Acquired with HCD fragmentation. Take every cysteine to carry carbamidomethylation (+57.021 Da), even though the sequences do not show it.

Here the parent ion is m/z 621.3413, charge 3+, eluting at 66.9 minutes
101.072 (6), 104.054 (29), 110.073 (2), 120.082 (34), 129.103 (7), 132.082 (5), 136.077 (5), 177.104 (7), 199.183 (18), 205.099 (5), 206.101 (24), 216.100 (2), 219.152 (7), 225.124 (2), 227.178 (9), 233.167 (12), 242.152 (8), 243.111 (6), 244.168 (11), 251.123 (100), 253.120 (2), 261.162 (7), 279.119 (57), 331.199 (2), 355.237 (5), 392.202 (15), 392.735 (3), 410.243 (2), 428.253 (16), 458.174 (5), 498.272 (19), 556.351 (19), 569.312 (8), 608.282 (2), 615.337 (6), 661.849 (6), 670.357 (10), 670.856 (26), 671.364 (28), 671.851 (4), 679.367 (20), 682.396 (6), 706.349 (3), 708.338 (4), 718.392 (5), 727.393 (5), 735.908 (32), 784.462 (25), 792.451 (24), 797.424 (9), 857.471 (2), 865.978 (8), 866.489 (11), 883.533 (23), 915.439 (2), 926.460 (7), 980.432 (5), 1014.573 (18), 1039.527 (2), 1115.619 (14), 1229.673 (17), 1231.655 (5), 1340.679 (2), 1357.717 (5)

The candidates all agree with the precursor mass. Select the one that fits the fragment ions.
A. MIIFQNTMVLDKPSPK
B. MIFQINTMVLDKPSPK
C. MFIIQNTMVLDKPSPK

C. The b and y ion matches total 15 for A, 15 for B and 18 for C.

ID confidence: almost certain
Annotation: 251.123 a2, 279.119 b2, 120.082 imm. F, 735.908 y13(2+), 104.054 imm. M, 670.856 y12-17(2+), 784.462 y7, 792.451 y14(2+), 883.533 y8, 679.367 y12(2+), 556.351 y5, 1014.573 y9, 199.183 internal-II-28, 1229.673 y11, 428.253 y4, 392.202 b3, 1115.619 y10, 233.167 internal-FI-28, 244.168 y2, 670.357 y12-18(2+), 227.178 internal-II, 865.978 y15(2+), 242.152 internal-IQ, 129.103 y1-18, 261.162 internal-FI, 101.072 imm. Q, 615.337 y11(2+), 243.111 internal-QN, 1357.717 y12, 355.237 internal-IIQ, 727.393 y13-17(2+), 392.735 y7(2+), 331.199 y3, 216.100 internal-NT, 410.243 y4-18, 857.471 y15-17(2+)